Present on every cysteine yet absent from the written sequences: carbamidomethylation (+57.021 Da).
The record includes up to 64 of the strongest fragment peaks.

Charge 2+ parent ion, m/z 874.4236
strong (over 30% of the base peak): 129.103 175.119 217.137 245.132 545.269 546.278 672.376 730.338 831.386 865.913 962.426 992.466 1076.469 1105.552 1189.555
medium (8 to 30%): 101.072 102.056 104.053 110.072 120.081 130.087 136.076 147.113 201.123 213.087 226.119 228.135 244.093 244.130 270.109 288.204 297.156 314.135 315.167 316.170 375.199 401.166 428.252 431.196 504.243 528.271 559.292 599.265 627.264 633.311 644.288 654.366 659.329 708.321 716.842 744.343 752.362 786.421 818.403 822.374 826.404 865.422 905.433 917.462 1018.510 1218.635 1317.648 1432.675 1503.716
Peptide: MLADKLNMTPEEAER, probability 99%
Modified residues: none; Formula: C72H122N20O26S2; Theoretical neutral mass: 1746.8281 Da; Error: +2.6 ppm; Intensity explained: 55%; Source protein: Eukaryotic translation initiation factor 3 subunit E (EIF3E, P60228); Location: 355-369; Protein's organism: Homo sapiens; Observed mass: 1746.833 Da; Stretches of unproven order: M1-L2, P10-E11, A13-E14
Ions assigned:
| m/z | ion |
|---|---|
| 102.056 | immonium E |
| 104.053 | immonium M |
| 175.119 | y1 |
| 217.137 | a2 |
| 228.135 | internal-LN |
| 244.130 | internal-DK |
| 245.132 | b2 |
| 315.167 | internal-ADK |
| 316.170 | b3 |
| 375.199 | y3 |
| 428.252 | internal-LADK |
| 431.196 | b4 |
| 504.243 | y4 |
| 559.292 | b5 |
| 654.366 | b6-H2O |
| 659.329 | y11²⁺ |
| 672.376 | b6 |
| 716.842 | y12²⁺ |
| 730.338 | y6 |
| 752.362 | y13²⁺ |
| 786.421 | b7 |
| 831.386 | y7 |
| 865.422 | p-H2O²⁺ |
| 865.913 | p-NH3²⁺ |
| 917.462 | b8 |
| 962.426 | y8 |
| 1018.510 | b9 |
| 1076.469 | y9 |
| 1189.555 | y10 |
| 1317.648 | y11 |
| 1432.675 | y12 |
| 1503.716 | y13 |

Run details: Taxon: Homo sapiens. The sample: material: kidney tissue; method: LC-MS/MS, Q Exactive HF. Fragmentation mode: HCD.